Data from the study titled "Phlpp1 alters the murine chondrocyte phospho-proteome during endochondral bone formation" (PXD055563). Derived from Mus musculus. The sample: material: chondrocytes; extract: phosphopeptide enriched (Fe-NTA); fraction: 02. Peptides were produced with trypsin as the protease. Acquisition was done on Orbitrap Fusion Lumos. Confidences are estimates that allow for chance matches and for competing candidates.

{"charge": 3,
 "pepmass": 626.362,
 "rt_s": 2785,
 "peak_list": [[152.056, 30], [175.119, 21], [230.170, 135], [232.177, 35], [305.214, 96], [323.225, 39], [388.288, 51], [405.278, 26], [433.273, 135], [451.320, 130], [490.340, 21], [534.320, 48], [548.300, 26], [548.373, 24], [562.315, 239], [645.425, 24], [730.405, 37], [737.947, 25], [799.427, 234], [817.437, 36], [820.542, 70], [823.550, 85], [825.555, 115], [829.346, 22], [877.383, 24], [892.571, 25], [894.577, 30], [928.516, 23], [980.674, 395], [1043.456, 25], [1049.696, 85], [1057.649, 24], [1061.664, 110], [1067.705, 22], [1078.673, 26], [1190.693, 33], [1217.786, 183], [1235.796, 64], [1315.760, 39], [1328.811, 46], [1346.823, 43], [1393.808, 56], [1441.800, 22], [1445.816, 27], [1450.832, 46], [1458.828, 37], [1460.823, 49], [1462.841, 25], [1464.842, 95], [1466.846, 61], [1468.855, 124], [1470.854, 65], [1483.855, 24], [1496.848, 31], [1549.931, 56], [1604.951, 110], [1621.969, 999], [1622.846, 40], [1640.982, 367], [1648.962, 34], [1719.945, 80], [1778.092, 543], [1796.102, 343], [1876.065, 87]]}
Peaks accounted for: y1 +K[TMTpro] 451.320; y3 +PK[TMTpro] 980.674; y6 +PAS[Phospho] 1315.760; b1 +[TMTpro]-Q 433.273; b2 +E 562.315; b4 +PA 730.405; y4-H3PO4 1049.696; y6-H3PO4 1217.786; y7-H3PO4 1346.823; b5-H3PO4 799.427; a1 405.278; a2 534.320; tag ion 305.214
Assignment: [TMTpro]-QEPAS[Phospho]PK[TMTpro]K[TMTpro]
ID confidence: confident, 99%
Mods: a TMTpro tag on the N-terminus, phosphorylation on S5, a TMTpro tag on K7 and a TMTpro tag on K8
Elemental formula: C62[13C]21H141N14[15N]6O25P
Monoisotopic mass: 1876.0641 Da
Protein: Nuclear receptor coactivator 2 (Ncoa2, Q61026)
Position in protein: 732-739
Observed mass: 1876.064 Da